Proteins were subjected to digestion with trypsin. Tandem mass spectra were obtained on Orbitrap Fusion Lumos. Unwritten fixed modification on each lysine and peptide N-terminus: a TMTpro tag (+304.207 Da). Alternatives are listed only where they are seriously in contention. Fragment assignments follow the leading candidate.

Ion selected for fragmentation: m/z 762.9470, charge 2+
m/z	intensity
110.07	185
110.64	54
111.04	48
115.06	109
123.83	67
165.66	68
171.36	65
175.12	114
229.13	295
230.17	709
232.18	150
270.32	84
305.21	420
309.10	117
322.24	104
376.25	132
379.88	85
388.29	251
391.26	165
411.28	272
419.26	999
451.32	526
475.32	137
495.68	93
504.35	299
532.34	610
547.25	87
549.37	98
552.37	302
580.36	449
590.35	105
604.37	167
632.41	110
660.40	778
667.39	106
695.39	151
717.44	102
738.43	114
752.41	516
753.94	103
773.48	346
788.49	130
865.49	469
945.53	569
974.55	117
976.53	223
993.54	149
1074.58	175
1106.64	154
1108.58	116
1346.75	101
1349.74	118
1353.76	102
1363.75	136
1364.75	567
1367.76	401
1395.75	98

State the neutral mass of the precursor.
1523.879 Da = 2 × (m/z − 1.00728).

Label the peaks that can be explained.
tag ion	305.21
a1	391.26
b1	419.26
y1	451.32
a2	504.35
b2	532.34
y2	580.36
a3	632.41
b3	660.40
y3	695.39
y4	752.41
precursor-H2O^2	753.94
b4	773.48
y5	865.49
b6	945.53
y6-NH3	976.53
y6	993.54
b7	1074.58
y7	1106.64

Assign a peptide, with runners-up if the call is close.
NIQLGDEK (confidence 99%)

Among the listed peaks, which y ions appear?
y1, y2, y3, y4, y5, y6 and y7.

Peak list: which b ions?
b1, b2, b3, b4, b6 and b7.